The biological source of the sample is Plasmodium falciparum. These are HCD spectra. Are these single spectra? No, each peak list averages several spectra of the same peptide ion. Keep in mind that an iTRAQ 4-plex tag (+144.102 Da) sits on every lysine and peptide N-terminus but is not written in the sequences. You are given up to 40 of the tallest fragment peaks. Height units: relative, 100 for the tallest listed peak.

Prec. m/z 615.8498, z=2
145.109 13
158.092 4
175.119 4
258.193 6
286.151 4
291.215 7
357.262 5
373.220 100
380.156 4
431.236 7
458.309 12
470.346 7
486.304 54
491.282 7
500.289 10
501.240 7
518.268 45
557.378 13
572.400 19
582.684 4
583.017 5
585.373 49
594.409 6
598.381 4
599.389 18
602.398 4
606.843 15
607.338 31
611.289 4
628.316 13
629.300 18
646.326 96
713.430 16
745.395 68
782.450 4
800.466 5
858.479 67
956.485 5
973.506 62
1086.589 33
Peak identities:
y1	175.119
y3	431.236
y4	518.268
y5	646.326
y6	745.395
y7	858.479
y8	973.506
b1	258.193
b2	373.220
b3	486.304
b4	585.373
b5	713.430
b6	800.466
y1-NH3	158.092
y2-NH3	286.151
y4-NH3	501.240
y5-H2O	628.316
y5-NH3	629.300
y8-NH3	956.485
b6-H2O	782.450
a3	458.309
a4	557.378
parent-H2O 2+	606.843
parent-NH3 2+	607.338
tag ion	145.109
Call: LDLVQSQQR, very high
Modifications: only the fixed ones; Elemental formula: C49[13C]3H91N16[15N]O17; Theoretical neutral mass: 1229.6850 Da; Share of listed intensity explained: 84%; Bonds covered: 7 of 8; Order not fixed by the main ion series: none